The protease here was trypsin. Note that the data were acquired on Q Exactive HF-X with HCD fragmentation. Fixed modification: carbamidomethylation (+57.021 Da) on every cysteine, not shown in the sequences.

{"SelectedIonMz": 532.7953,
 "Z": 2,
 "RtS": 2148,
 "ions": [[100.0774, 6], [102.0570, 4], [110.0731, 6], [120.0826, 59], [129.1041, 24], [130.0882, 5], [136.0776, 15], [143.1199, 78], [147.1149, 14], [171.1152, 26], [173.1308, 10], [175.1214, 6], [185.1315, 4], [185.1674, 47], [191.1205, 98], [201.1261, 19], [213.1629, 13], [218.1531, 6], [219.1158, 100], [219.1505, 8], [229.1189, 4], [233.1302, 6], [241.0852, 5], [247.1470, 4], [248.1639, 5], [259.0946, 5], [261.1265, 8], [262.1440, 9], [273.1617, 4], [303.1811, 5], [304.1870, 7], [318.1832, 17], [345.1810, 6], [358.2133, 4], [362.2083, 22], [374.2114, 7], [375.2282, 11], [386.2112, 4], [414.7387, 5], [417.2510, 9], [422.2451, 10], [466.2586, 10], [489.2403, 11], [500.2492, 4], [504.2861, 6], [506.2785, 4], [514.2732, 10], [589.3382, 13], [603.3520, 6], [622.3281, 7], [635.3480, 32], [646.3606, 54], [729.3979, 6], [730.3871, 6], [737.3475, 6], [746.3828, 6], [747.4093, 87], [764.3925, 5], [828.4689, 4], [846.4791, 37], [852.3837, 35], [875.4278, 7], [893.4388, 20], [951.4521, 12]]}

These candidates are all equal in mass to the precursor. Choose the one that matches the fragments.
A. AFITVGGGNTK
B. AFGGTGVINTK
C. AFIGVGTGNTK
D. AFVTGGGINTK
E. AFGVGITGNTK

D, i.e. AFVTGGGINTK. Matched b and y ion counts: 7 for A, 5 for B, 6 for C, 9 for D and 6 for E.

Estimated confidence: probable
Matched peaks: 120.0826: immonium F | 129.1041: y1-H2O | 130.0882: y1-NH3 | 147.1149: y1 | 173.1308: internal VT-CO | 191.1205: a2 | 201.1261: internal VT | 219.1158: b2 | 219.1505: internal FV-CO | 247.1470: internal FV | 248.1639: y2 | 318.1832: b3 | 345.1810: y3-NH3 | 362.2083: y3 | 374.2114: y8++ | 386.2112: internal GINT | 414.7387: y9-H2O++ | 589.3382: y6 | 646.3606: y7 | 729.3979: y8-H2O | 730.3871: y8-NH3 | 747.4093: y8 | 828.4689: y9-H2O | 846.4791: y9
Likely co-fragmented peptide: AVEEPYLDK (2+), giving 171.1152: b2 | 262.1440: y2 | 375.2282: y3 | 635.3480: y5 | 764.3925: y6 | 893.4388: y7